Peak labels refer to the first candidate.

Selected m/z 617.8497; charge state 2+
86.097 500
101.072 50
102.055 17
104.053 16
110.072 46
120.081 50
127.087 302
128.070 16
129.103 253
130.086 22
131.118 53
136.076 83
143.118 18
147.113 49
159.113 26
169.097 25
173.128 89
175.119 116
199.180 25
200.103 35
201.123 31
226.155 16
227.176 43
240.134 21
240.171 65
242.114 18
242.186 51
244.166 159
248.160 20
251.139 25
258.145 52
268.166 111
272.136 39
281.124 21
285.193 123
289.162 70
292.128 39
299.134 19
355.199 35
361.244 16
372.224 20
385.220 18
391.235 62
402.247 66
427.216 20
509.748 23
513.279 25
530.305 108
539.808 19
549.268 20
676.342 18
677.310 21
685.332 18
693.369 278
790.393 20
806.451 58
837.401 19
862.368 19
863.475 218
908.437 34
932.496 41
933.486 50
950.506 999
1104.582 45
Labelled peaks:
86.097	Imm-L/I
101.072	Imm-Q
136.076	Imm-Y
175.119	y1
240.134	SGL-H2O internal
258.145	SGL internal
268.166	b2-NH3
272.136	y2-NH3
285.193	b2
289.162	y2
292.128	YQ internal
355.199	b3-NH3
372.224	b3
385.220	y3-NH3
402.247	y3
513.279	y4-NH3
530.305	y4
676.342	y5-NH3
693.369	y5
806.451	y6
863.475	y7
932.496	y8-H2O
933.486	y8-NH3
950.506	y8
1104.582	y9-NH3
Shortlist:
1. LK(carb)SGLYQINR (prob. 85%)
2. (carb)-LKSGLYQINR (prob. 5%)
Positional isomers that this scan does not fully resolve.
Modifications: carbamylation on K2; Formula: C54H91N17O16; Calculated monoisotopic mass: 1233.6830 Da; Order not shown by the fragments: L1-K2

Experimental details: The sample is from Dreissena polymorpha. The proteins had been digested by trypsin. Mass spectrometer: Q Exactive.